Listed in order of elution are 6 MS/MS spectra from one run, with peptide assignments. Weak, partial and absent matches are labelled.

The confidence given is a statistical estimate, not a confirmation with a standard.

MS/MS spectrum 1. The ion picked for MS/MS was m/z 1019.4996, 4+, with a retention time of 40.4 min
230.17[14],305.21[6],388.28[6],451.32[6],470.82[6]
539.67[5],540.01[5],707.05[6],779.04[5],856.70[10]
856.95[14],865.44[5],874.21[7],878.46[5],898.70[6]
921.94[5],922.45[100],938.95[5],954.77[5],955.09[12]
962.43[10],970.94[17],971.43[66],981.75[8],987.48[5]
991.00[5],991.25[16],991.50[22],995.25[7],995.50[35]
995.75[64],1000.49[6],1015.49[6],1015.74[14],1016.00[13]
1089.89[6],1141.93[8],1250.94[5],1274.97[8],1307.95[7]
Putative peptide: (+304.21)-DLLLPESC(+57.02)TGPPQGQM(+15.99)EGAGAPGRGASEGLPRMC(+57.02)TR with an M+1 precursor [unlikely, 35%] / (+304.21)-ALGIQPPSC(+57.02)SREEQGASQHDDRASQDWDVVK(+304.21) [unlikely, 20%] / (+304.21)-DLLLPESC(+57.02)TGPPQGQMEGAGAPGRGASEGLPRM(+15.99)C(+57.02)TR with an M+1 precursor [unlikely, 10%]
Identified fragments (best match): 922.45: y18^2, 1016.00: y20^2 13C, 1015.49: y20^2

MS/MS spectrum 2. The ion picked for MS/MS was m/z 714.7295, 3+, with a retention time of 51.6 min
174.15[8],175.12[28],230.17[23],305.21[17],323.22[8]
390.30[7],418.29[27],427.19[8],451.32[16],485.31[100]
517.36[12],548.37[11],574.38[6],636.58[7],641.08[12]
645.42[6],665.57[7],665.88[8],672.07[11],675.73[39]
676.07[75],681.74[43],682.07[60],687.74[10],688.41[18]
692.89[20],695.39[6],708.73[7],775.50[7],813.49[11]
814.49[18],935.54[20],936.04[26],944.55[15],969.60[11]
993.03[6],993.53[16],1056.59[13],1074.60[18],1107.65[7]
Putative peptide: (+304.21)-LVGATATSS(+79.97)PPPK(+304.21)AR with an M+1 precursor [possible, 45%] / (+304.21)-LVGAT(+79.97)ATSSPPPK(+304.21)AR with an M+1 precursor [unlikely, 20%] / (+304.21)-LVGATATS(+79.97)SPPPK(+304.21)AR with an M+1 precursor [unlikely, 10%] / (+304.21)-LVGATAT(+79.97)SSPPPK(+304.21)AR with an M+1 precursor [unlikely, 5%]
Identified fragments (best match): 485.31: y6^2, 682.07: precursor-H3PO4^3 13C, 681.74: precursor-H3PO4^3, 175.12: y1, 418.29: b1, 1074.60: b9-H3PO4, 305.21: whole tag, 517.36: b2, 969.60: y6, 390.30: a1, 708.73: precursor-NH3^3, 775.50: y4, 574.38: b3, 645.42: b4

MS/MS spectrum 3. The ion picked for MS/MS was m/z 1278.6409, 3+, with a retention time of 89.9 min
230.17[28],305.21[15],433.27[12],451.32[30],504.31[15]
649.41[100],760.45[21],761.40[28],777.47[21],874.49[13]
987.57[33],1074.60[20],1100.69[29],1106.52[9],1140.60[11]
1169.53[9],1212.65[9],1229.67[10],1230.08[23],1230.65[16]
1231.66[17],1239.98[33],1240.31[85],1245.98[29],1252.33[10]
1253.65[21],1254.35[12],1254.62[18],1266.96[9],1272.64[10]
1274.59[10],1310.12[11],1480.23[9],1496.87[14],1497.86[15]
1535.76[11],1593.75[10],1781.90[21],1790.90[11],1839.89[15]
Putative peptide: (+304.21)-GAAAADLLSSS(+79.97)PESQHGGTQSPGGGQPLLQPTK(+304.21) with an M+1 precursor [possible, 40%] / (+304.21)-GAAAADLLSSSPESQHGGTQS(+79.97)PGGGQPLLQPTK(+304.21) with an M+1 precursor [unlikely, 30%] / (+304.21)-GAAAADLLSS(+79.97)SPESQHGGTQSPGGGQPLLQPTK(+304.21) with an M+1 precursor [unlikely, 5%]
Identified fragments (best match): 649.41: y3, 987.57: b8, 451.32: y1, 1100.69: y7, 761.40: b6, 760.45: y4-NH3, 777.47: y4, 1074.60: b9, 1231.66: b11-H3PO4 13C, 1230.65: b11-H3PO4, 305.21: whole tag, 504.31: b3, 1496.87: y12, 874.49: b7, 433.27: b2, 1272.64: precursor-NH3^3

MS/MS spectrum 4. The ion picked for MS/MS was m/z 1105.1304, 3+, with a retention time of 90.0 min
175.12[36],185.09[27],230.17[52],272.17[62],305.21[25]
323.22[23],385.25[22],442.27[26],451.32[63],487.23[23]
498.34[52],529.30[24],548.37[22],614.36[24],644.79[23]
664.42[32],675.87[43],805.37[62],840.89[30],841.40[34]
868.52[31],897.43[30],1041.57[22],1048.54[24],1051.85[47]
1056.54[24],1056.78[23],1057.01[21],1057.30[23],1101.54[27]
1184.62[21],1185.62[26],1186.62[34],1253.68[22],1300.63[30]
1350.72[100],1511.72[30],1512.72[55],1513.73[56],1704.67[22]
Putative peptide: (+304.21)-HSTS(+79.97)GTDEGEDGDEPDDGSNDVVDLLPR with an M+1 precursor [possible, 45%] / (+304.21)-HSTSGT(+79.97)DEGEDGDEPDDGSNDVVDLLPR with an M+1 precursor [unlikely, 15%] / (+304.21)-HST(+79.97)SGTDEGEDGDEPDDGSNDVVDLLPR with an M+1 precursor [unlikely, 15%] / (+304.21)-HST(+79.97)SGTDEGEDGDEPDDGSN(+0.98)DVVDLLPR [unlikely, 10%]
Identified fragments (best match): 272.17: y2, 1513.73: y14 13C2, 1512.72: y14 13C, 498.34: y4, 175.12: y1, 1186.62: y11 13C2, 1511.72: y14, 1185.62: y11 13C, 442.27: b1, 305.21: whole tag, 529.30: b2, 385.25: y3, 1184.62: y11

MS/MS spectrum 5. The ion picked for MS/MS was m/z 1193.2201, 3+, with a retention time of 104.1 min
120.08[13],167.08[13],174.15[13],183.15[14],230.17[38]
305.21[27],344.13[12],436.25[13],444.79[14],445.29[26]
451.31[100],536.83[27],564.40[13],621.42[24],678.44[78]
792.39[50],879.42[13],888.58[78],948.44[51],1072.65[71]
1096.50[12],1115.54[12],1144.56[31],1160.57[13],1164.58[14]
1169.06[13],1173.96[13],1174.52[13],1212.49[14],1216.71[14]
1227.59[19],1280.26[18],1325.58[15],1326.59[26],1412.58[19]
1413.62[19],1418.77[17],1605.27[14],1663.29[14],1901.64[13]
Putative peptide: (+304.21)-MQNNSS(+79.97)PS(+79.97)ISPNTSFTSDGSPSPLGGIK(+304.21) with an M+2 precursor [possible, 60%] / (+304.21)-MQNNSS(+79.97)PSIS(+79.97)PNTSFTSDGSPSPLGGIK(+304.21) with an M+2 precursor [unlikely, 25%] / (+304.21)-MQNNSS(+79.97)PSISPNTS(+79.97)FTSDGSPSPLGGIK(+304.21) with an M+2 precursor [unlikely, 5%]
Identified fragments (best match): 451.31: y1, 888.58: y6, 678.44: y4, 1072.65: y8, 948.44: b6-H3PO4, 792.39: b4, 305.21: whole tag, 536.83: y8^2, 445.29: y6^2 13C, 1326.59: b9-H3PO4 13C, 621.42: y3, 1412.58: b10-H3PO4, 1418.77: y12, 1325.58: b9-H3PO4, 1212.49: b8-H3PO4, 1216.71: y10, 444.79: y6^2, 879.42: b5, 436.25: b1, 120.08: imm(F), 564.40: y2

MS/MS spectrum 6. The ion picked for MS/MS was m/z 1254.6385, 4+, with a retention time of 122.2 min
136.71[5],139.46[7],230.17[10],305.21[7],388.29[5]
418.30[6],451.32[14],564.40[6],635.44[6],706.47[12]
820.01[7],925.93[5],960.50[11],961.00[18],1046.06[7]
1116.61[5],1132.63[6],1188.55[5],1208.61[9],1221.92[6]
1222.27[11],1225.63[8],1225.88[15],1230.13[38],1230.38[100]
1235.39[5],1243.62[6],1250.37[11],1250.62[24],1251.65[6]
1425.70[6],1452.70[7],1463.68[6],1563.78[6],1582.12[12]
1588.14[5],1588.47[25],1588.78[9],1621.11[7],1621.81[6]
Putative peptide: (+304.21)-LASNALQEPSSFRVDGIPNDSSDS(+79.97)EMEDK(+304.21)TTANLAALK(+304.21) with an M+1 precursor [unlikely, 15%] / (+304.21)-LASNALQEPSSFRVDGIPNDSS(+79.97)DSEMEDK(+304.21)TTANLAALK(+304.21) with an M+1 precursor [unlikely, 15%] / (+304.21)-LASNALQEPSSFRVDGIPNDS(+79.97)SDSEMEDK(+304.21)TTANLAALK(+304.21) with an M+1 precursor [unlikely, 10%] / (+304.21)-LASN(+0.98)ALQEPSSFRVDGIPNDS(+79.97)SDSEMEDK(+304.21)TTANLAALK(+304.21) [unlikely, 10%]
Identified fragments (best match): 961.00: b15^2 13C, 451.32: y1, 706.47: y4, 960.50: b15^2, 1208.61: b20^2, 305.21: whole tag, 820.01: y10^2, 1243.62: b21-NH3^2, 635.44: y3, 564.40: y2, 418.30: b1

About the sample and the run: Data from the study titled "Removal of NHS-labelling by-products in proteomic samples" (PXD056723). The study's record names Homo sapiens and Bos taurus. Recorded for this sample: strain: Expi293; material: cell line tryptic peptides; treatment: pooled quench conditions; extract: phosphopeptide enriched (Zr IMAC); pooled channels: Tris, hydroxylamine, methylamine quench. Proteins were cut into peptides with trypsin. Which instrument and fragmentation? Orbitrap Ascend and HCD.